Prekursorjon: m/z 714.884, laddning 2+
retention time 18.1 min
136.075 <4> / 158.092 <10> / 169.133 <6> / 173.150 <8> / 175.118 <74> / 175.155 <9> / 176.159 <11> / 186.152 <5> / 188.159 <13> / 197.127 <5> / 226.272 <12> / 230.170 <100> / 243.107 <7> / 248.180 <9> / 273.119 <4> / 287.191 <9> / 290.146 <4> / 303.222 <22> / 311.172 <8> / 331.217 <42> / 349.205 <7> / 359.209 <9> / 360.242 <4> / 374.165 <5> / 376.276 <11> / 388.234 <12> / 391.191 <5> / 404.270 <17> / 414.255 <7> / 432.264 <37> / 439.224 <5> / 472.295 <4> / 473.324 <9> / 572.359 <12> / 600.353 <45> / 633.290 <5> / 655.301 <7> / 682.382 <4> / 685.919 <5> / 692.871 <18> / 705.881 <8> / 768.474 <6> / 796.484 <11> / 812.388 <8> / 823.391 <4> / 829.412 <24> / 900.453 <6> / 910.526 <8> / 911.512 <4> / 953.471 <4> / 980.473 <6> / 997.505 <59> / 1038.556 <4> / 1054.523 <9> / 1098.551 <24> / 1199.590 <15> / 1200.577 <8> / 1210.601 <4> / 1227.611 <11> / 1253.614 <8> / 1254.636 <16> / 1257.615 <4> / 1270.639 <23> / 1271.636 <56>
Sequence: (tmt)-TTPAPVNQTDR 99%
Mods: a TMT 6/10/11-plex tag on the N-terminus; Elemental formula: C57[13C]4H102N17[15N]O21; Bond coverage: 9 of 10; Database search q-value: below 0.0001; Observed mass: 1427.753 Da; Residues whose order the peaks leave open: P5-V6
Ion assignments: 158.092 is y1-NH3, 169.133 is internal-PV-CO, 175.118 is y1, 197.127 is internal-PV, 230.170 is whole tag, 243.107 is internal-NQ, 273.119 is y2-NH3, 290.146 is y2, 303.222 is a1, 311.172 is internal-PVN, 331.217 is b1, 374.165 is y3-NH3, 391.191 is y3, 404.270 is a2, 414.255 is b2-H2O, 432.264 is b2, 572.359 is a4, 600.353 is b4, 633.290 is y5, 655.301 is internal-PVNQTD, 705.881 is p-H2O^2+, 796.484 is b6, 812.388 is y7-NH3, 829.412 is y7, 900.453 is y8, 910.526 is b7, 980.473 is y9-NH3, 997.505 is y9, 1098.551 is y10, 1254.636 is b10

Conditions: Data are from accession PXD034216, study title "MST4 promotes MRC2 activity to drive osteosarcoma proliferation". Species: Homo sapiens. Experimental condition: strain: SaOS-2; material: osteosarcoma cells; tmt mix: MST4 overexpression and empty vector control, three replicates each. Digest: trypsin. Recorded with HCD fragmentation (instrument: Orbitrap Fusion).